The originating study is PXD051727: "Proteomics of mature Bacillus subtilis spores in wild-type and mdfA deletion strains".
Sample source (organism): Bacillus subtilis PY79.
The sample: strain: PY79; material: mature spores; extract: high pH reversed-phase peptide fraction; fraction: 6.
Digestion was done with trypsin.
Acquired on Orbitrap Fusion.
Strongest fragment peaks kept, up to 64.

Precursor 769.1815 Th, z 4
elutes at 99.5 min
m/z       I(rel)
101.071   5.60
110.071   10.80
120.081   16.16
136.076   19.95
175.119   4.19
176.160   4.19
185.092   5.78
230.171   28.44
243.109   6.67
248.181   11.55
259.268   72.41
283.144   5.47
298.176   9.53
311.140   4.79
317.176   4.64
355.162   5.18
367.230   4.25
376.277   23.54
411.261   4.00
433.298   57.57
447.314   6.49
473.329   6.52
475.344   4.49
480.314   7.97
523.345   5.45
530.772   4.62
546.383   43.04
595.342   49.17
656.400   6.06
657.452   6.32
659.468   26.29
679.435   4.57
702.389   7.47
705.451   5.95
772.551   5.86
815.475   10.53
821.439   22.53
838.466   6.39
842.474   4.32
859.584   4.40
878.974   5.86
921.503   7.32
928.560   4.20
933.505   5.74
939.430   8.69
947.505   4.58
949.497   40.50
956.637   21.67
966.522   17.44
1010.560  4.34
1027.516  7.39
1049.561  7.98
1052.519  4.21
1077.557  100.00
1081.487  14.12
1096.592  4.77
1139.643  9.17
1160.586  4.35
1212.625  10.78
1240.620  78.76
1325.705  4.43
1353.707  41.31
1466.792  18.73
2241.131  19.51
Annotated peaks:
376.277,y1
433.298,y2
546.383,y3
659.468,y4
772.551,y5
859.584,y6
956.637,y7
367.230,b1
480.314,b2
595.342,b3
298.176,b3²⁺
821.439,b5
949.497,b6
1077.557,b7
1240.620,b8
1353.707,b9
1466.792,b10
530.772,b7-NH3²⁺
921.503,a6
1049.561,a7
1212.625,a8
1325.705,a9
185.092,int(PS)
243.109,int(NQ)
283.144,int(FY-CO)
311.140,int(FY)
355.162,int(PEQ)
411.261,int(PSII)
101.071,immonium Q
110.071,immonium H
120.081,immonium F
136.076,immonium Y
230.171,cleaved tag
Peptide call: [TMT6plex]-HLDPEQQYLLFYVNQPSIIIGK[TMT6plex]
Confidence: 99%
PTMs: a TMT 6/10/11-plex tag on the N-terminus and a TMT 6/10/11-plex tag on K22
Formula: C139[13C]8H227N31[15N]2O38
Precursor mass error: -2.8 ppm
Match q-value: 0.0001
Protein: Lipoate-protein ligase LplJ (lplJ, O07608)
Protein positions: 25-46
Protein's organism: Bacillus subtilis
Residues the ladder does not order: P4-E5, F11-Q15